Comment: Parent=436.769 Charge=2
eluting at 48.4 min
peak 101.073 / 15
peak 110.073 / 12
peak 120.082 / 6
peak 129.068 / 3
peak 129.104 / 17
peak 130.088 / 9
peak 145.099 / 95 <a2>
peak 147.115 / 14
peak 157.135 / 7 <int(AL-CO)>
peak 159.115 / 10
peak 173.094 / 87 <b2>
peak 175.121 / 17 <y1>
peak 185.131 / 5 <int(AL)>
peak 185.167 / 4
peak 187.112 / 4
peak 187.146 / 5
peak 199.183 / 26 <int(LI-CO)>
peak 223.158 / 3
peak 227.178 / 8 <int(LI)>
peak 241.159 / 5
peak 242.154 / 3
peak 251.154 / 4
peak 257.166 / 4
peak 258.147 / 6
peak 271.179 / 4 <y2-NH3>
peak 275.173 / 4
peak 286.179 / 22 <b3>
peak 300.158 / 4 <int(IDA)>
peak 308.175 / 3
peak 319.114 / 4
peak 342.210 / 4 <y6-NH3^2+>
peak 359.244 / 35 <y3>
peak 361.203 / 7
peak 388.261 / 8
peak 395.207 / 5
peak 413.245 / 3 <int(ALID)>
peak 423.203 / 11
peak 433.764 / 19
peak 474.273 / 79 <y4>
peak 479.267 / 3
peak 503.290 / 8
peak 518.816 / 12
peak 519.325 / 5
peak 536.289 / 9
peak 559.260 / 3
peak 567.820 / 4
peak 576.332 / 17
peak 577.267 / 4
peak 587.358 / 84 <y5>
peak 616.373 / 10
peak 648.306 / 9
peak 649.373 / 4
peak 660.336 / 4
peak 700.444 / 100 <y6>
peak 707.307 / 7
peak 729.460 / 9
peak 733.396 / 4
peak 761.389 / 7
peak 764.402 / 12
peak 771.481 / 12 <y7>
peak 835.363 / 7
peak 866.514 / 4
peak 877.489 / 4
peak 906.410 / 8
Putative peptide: TALIDALR 99%
Bonds covered: 6 of 7 | Precursor neutral mass: 871.523 Da | Order not shown by the fragments: A6-L7

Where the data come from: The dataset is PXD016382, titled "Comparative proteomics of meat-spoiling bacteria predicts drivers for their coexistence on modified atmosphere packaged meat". Sample conditions: material: bacterial cells; medium: meat simulation medium; time: exponential growth phase. Digestion: trypsin. Acquisition details: instrument Q Exactive HF-X, fragmentation HCD.